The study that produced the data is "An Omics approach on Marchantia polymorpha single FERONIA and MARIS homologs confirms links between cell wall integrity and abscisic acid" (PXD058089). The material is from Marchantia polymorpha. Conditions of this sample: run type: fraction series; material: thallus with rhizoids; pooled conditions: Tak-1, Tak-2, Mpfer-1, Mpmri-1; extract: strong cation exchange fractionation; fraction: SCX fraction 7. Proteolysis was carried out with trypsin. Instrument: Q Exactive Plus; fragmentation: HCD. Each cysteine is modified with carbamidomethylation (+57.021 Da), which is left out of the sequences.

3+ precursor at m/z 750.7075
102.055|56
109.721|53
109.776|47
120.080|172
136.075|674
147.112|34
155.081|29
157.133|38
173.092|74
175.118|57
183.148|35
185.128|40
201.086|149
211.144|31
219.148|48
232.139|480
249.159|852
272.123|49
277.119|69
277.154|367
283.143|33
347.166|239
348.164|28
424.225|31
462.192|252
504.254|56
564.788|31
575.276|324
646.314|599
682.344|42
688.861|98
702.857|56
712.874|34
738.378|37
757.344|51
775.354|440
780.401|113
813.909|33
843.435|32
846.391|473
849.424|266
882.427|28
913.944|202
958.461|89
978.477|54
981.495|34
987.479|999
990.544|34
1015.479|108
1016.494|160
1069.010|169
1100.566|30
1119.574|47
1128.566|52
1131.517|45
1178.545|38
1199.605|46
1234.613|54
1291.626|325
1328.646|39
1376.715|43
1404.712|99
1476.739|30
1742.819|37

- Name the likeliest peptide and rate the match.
  LYFEARPLEDGLAEAIDDGR
Estimated probability: 99%
Could also be: none

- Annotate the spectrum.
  [(987.479, "y18^2+"), (249.159, "a2"), (136.075, "immonium Y"), (646.314, "y6"), (232.139, "y2"), (846.391, "y8"), (775.354, "y7"), (277.154, "b2"), (1291.626, "b11"), (575.276, "y5"), (849.424, "y16^2+"), (462.192, "y4"), (347.166, "y3"), (913.944, "y17^2+"), (120.080, "immonium F"), (1069.010, "y19^2+"), (1016.494, "y10"), (201.086, "EA internal"), (780.401, "b6"), (1404.712, "b12"), (173.092, "EA-CO internal"), (277.119, "FE internal"), (175.118, "y1"), (504.254, "FEAR internal"), (102.055, "immonium E"), (702.857, "b12^2+"), (1234.613, "b10"), (978.477, "y18-H2O^2+"), (757.344, "y7-H2O"), (272.123, "AEA internal"), (1119.574, "b9"), (1131.517, "y11"), (1376.715, "a12"), (185.128, "LA internal"), (157.133, "LA-CO internal"), (738.378, "b13^2+"), (183.148, "PL-CO internal"), (990.544, "b8"), (813.909, "y15^2+"), (211.144, "PL internal"), (424.225, "b3")]

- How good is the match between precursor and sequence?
  Referenced to the computed m/z of 750.7061, the error is +1.9 ppm.

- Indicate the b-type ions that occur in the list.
  b2, b3, b6, b8, b9, b10, b11, b12 and b13.

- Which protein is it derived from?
  Tr-type G domain-containing protein (AXG93_1040s1360, A0A176VGF7), residues 587 to 606.

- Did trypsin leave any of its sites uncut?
  Missed cleavages: none.